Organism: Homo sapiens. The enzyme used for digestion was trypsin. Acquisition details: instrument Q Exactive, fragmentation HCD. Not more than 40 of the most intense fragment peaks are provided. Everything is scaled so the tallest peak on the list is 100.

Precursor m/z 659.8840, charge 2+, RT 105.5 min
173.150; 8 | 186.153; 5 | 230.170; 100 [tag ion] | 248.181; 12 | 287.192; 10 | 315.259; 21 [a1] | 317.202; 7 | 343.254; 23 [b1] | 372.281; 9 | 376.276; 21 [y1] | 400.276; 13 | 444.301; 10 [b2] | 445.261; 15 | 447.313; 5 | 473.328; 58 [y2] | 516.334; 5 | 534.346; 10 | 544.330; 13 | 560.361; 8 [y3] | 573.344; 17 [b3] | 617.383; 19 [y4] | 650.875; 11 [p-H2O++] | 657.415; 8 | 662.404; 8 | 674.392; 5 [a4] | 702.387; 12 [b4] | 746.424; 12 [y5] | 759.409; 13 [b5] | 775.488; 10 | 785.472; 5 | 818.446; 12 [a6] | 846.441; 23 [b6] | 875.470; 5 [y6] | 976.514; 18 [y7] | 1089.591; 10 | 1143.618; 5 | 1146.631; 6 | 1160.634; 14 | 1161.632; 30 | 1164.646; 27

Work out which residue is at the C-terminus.
K, that is, lysine.

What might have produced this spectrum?
(+229.16)-LTEEGSPK(+229.16) 99%